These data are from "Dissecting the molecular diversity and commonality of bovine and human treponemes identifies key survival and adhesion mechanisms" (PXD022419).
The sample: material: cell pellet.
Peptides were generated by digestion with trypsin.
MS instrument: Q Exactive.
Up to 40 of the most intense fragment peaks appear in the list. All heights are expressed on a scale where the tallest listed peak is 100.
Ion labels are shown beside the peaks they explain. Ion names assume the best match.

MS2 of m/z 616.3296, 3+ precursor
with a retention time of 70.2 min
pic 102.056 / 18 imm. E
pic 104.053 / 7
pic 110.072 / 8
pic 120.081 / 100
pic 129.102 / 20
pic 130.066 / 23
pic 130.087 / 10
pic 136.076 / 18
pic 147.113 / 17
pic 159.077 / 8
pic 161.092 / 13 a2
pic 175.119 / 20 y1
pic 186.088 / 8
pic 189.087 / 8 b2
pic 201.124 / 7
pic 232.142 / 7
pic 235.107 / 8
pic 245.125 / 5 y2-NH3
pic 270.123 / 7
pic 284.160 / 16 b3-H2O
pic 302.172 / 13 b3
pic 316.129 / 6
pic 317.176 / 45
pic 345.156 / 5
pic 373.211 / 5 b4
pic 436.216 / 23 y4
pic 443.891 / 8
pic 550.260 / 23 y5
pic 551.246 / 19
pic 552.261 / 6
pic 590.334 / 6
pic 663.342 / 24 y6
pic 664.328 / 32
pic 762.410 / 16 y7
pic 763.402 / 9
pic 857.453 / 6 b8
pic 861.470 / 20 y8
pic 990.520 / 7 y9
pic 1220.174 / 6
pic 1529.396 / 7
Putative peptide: TSLAIGQWEVVLNSSSR
Probability correct: 0.99
Molecular formula: C80H131N23O27
Precursor error: +4.6 ppm
Explained intensity: 35%
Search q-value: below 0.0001
From protein: Flagellar filament outer layer protein (HMPREF9195_02104, A0AA87TE87)
Protein positions: 72-88
Stretches of unproven order: T1-S2, I5-W8